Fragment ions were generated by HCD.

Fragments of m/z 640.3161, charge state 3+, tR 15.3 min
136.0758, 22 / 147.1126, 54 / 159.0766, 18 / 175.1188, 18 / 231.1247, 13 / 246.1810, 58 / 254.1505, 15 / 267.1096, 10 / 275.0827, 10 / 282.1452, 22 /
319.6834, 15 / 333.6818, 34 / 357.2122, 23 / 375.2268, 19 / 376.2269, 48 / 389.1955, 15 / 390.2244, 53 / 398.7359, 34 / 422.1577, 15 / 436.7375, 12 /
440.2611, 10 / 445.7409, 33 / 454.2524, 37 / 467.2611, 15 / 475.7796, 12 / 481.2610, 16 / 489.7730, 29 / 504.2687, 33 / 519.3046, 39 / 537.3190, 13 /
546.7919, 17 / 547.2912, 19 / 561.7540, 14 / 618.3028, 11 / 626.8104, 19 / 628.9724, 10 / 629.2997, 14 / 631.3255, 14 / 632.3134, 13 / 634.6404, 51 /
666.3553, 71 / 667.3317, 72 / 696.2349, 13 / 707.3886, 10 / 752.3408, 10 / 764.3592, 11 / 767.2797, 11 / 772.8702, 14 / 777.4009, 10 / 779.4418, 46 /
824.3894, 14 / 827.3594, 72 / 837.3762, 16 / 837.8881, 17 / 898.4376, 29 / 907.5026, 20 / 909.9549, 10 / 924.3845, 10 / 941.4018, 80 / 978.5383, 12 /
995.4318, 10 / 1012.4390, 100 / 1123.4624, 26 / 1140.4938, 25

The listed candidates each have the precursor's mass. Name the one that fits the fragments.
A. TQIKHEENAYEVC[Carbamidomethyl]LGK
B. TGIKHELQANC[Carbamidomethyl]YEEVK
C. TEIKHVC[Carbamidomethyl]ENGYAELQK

Candidate B. The number of matched b and y ions is 1 for A, 24 for B and 1 for C.

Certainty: firm, 99%
Labelled peaks:
- immonium Y, 136.0758
- y1, 147.1126
- b2, 159.0766
- y2, 246.1810
- b3-18, 254.1505
- HE internal, 267.1096
- NC[Carbamidomethyl] internal, 275.0827
- b6^2, 333.6818
- y3-18, 357.2122
- y3, 375.2268
- b7^2, 390.2244
- YEE internal, 422.1577
- b8-17^2, 445.7409
- b8^2, 454.2524
- b9-17^2, 481.2610
- b9^2, 489.7730
- y4, 504.2687
- b5-18, 519.3046
- b5, 537.3190
- b10^2, 546.7919
- b10^2 isotope, 547.2912
- y9-18^2, 561.7540
- b11-17^2, 618.3028
- b11^2, 626.8104
- precursor-17^3, 634.6404
- b6, 666.3553
- y5, 667.3317
- b13-17^2, 764.3592
- b13^2, 772.8702
- b7, 779.4418
- y13^2, 824.3894
- y6, 827.3594
- b14^2, 837.3762
- b8, 907.5026
- y7-17, 924.3845
- y7, 941.4018
- b9, 978.5383
- y8, 1012.4390
- y9-17, 1123.4624
- y9, 1140.4938